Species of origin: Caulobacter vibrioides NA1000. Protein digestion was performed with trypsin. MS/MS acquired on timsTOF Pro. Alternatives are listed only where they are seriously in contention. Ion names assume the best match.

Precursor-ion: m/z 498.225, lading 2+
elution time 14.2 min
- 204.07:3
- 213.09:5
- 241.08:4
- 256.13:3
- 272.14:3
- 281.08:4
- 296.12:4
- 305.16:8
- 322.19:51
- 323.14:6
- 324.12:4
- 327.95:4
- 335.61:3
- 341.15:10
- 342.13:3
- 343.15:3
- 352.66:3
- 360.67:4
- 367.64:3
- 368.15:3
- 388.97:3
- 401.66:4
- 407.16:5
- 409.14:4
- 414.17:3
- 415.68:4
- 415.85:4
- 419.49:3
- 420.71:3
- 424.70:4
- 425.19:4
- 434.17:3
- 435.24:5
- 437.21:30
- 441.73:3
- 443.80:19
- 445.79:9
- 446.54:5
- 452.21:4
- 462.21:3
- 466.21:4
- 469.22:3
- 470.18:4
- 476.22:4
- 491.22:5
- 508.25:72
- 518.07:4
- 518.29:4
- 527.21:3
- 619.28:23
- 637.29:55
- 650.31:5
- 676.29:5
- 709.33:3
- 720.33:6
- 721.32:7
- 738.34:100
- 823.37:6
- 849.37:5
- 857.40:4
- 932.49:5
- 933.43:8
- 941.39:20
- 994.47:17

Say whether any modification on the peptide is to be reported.
No reportable modification.

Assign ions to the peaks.
322.19,y2
437.21,y3
508.25,y4
637.29,y5
738.34,y6
305.16,y2-NH3
491.22,y4-NH3
619.28,y5-H2O
720.33,y6-H2O
721.32,y6-NH3
360.67,y6-H2O²⁺
849.37,y7-NH3
424.70,y7-H2O²⁺
425.19,y7-NH3²⁺
241.08,b2-NH3
341.15,b3-H2O
342.13,b3-NH3

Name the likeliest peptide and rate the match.
EQTEADFR [99%]

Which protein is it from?
Octaprenyl diphosphate synthase (CCNA_02198, A0A0H3C986), residues 275 to 282.